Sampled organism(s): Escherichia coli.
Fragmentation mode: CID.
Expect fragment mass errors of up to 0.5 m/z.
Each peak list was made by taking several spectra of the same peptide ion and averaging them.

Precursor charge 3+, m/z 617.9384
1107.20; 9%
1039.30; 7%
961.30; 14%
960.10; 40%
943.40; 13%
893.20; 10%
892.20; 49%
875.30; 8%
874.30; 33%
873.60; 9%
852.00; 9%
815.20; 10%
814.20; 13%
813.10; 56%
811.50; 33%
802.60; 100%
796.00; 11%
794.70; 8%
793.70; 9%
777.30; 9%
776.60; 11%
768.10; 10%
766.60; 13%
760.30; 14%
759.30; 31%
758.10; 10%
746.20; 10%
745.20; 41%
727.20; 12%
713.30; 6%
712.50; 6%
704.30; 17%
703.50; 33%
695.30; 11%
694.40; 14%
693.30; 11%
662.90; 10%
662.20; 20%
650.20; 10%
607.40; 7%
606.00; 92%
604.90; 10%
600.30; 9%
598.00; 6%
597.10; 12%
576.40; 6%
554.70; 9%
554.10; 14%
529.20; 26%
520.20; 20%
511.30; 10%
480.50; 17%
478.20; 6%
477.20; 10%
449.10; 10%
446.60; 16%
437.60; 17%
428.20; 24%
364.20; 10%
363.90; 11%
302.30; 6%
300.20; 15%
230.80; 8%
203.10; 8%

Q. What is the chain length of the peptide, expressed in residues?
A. Residues: 16.

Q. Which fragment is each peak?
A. 203.10 [a2] | 300.20 [y3] | 302.30 [b3] | 428.20 [y4] | 446.60 [y8^2+] | 449.10 [b4] | 480.50 [b8^2+] | 520.20 [y9^2+] | 529.20 [y5] | 554.10 [b9^2+] | 650.20 [b6] | 662.20 [b11^2+] | 713.30 [b12^2+] | 727.20 [y7-H2O] | 745.20 [y7] | 746.20 [y7 iso1] | 776.60 [b13^2+] | 811.50 [y14^2+] | 813.10 [b7] | 814.20 [b7 iso1] | 874.30 [b15^2+] | 892.20 [y8] | 893.20 [y8 iso1] | 960.10 [b8] | 1039.30 [y9] | 1107.20 [b9]

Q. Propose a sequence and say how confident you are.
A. MVAFSNYFFDTTQGHS [confident]

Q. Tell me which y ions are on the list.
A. y3, y4, y5, y7, y8, y9 and y14.

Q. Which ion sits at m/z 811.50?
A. Peak at m/z 811.50, assigned y14^2+: the last 14 residues (AFSNYFFDTTQGHS), charge 2+.

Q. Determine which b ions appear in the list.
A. b3, b4, b6, b7, b8, b9, b11, b12, b13 and b15.